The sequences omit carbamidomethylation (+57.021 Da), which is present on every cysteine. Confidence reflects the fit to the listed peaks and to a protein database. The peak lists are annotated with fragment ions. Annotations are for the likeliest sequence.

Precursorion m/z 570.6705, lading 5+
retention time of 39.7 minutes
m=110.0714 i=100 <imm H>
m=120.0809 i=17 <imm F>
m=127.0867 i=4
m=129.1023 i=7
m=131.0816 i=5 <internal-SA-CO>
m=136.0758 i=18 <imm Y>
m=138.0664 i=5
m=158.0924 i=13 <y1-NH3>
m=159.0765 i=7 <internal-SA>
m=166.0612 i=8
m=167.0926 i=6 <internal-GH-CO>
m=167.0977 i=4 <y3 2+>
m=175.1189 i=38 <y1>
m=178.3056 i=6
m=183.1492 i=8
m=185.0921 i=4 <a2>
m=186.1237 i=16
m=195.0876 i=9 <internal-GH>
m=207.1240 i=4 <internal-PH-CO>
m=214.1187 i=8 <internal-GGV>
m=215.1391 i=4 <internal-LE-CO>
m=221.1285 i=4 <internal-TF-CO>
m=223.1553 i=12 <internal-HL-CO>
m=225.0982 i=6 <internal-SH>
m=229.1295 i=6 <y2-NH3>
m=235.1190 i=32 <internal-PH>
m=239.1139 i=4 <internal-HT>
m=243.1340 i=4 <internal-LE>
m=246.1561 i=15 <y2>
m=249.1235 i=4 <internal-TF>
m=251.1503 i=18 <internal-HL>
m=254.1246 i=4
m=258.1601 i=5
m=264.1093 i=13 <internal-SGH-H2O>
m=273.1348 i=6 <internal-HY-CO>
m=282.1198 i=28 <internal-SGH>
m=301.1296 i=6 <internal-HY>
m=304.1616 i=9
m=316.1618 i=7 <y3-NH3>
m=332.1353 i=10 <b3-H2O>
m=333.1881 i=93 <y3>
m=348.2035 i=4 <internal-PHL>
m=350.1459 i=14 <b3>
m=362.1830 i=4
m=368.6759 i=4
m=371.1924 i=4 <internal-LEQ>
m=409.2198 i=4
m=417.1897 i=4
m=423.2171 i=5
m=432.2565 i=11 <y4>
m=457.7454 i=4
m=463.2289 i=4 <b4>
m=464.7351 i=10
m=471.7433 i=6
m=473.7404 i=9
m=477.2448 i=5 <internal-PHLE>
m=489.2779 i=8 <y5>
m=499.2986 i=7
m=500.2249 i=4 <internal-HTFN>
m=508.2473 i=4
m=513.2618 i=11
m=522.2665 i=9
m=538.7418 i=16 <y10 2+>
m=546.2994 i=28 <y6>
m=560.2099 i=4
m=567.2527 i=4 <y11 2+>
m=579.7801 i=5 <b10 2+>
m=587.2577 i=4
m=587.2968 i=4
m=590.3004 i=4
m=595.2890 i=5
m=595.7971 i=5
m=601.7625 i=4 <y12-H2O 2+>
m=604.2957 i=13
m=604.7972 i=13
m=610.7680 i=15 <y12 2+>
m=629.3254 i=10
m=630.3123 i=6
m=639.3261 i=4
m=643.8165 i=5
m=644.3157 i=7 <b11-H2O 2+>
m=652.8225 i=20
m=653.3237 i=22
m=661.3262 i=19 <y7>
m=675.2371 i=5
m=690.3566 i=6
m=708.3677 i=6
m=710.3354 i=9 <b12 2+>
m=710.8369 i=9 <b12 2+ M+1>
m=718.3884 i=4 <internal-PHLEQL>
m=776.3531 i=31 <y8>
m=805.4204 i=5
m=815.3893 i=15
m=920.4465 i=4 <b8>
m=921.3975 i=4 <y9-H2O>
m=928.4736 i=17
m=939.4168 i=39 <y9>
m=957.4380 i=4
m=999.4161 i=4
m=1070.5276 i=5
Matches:
1. DPHLEQLSHTFNPLSGHYDDGGVSAR 99%
Modifications: none
Calculated mass: 2848.3165 Da
Precursor mass error: -0.1 ppm
Share of listed intensity explained: 69%
Species: Scylla paramamosain
Precursor neutral mass: 2848.316 Da

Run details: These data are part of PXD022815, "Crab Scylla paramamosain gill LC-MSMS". The analysed material came from Scylla paramamosain. The enzyme used for digestion was trypsin. For these measurements the instrument was Orbitrap Fusion Lumos and fragmentation was done by HCD.